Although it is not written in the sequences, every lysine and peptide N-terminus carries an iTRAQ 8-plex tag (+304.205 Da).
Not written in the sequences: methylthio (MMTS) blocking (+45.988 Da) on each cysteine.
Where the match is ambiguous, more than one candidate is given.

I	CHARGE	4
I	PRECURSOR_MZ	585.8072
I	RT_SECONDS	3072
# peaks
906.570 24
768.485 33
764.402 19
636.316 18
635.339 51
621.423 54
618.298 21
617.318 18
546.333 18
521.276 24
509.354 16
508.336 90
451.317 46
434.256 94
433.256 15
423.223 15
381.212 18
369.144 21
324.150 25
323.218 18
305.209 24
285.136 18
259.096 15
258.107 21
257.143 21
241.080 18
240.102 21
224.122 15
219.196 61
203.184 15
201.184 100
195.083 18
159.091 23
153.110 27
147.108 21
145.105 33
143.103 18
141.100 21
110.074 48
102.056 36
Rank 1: ESNEEEQVWHFLGK
Conf.: 0.90
Modifications: only the fixed ones
Chemical formula: C91[13C]14H158N26[15N]2O32
Error: -0.4 ppm
Share of listed intensity explained: 47%
Bond coverage: 6 of 13
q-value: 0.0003
Source protein: Inorganic pyrophosphatase 2, mitochondrial (PPA2, Q9H2U2)
Taxon: Homo sapiens
Measured neutral mass: 2339.200 Da
Residues whose order the peaks leave open: S2-N3, E4-H10
Marked peaks: 102.06 immonium E; 110.07 immonium H; 159.09 immonium W; 258.11 int(EQ); 285.14 int(HF); 434.26 b1; 451.32 y1; 508.34 y2; 617.32 b3-H2O; 618.30 b3-NH3; 621.42 y3; 635.34 b3; 636.32 y13 3+; 768.49 y4

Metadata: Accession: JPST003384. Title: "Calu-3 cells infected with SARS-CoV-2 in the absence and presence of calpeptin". Organism of origin: Homo sapiens. Experimental condition: strain: Calu-3; material: cells. The proteins were cleaved with trypsin. The experiment used TripleTOF 5600 as its mass spectrometer.